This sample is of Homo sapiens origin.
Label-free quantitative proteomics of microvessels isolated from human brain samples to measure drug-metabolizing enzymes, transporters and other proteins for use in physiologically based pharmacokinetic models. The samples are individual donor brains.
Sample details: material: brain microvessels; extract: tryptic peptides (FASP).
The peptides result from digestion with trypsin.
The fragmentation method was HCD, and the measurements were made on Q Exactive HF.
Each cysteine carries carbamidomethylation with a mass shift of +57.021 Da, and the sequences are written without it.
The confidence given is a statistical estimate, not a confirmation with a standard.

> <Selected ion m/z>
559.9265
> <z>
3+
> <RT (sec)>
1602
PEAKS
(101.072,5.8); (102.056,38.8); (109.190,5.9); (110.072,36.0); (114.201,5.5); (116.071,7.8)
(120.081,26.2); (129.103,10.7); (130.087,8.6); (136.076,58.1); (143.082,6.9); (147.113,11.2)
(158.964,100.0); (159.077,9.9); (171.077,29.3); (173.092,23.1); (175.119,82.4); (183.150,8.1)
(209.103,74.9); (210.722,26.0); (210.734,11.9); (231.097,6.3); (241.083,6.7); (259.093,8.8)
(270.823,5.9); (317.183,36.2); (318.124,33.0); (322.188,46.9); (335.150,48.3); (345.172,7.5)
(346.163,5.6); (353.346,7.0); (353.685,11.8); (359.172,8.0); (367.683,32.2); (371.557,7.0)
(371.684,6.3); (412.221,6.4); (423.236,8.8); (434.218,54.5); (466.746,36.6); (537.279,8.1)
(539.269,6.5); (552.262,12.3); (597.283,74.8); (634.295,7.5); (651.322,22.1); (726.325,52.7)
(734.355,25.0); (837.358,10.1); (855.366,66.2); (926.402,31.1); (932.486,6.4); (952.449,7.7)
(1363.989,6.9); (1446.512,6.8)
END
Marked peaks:
- immonium E, 102.06
- immonium H, 110.07
- immonium Y, 136.08
- TA internal, 173.09
- y1, 175.12
- b2, 209.10
- EE-CO internal, 231.10
- EE-H2O internal, 241.08
- EE internal, 259.09
- y2-NH3, 318.12
- b3, 322.19
- y2, 335.15
- b7-H2O++, 367.68
- b4, 423.24
- y3, 434.22
- b5, 537.28
- y4, 597.28
- b6-NH3, 634.30
- b6, 651.32
- y5, 726.33
- b7-H2O, 734.36
- y6-H2O, 837.36
- y6, 855.37
- y7, 926.40
- b9, 952.45
Sequences that fit:
  AHITNNTAEEYVCR, confident
Modifications: only the fixed ones; Molecular formula: C69H108N22O25S; Monoisotopic mass: 1676.7577 Da; Cleavages seen: 12 of 13; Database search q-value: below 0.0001; From protein: Protein-glutamine gamma-glutamyltransferase 2 (TGM2, P21980); Location: 493-506; Organism: Homo sapiens; Measured neutral mass: 1676.758 Da; Peptide ends: one end was not made by the enzyme; Order not shown by the fragments: A1-H2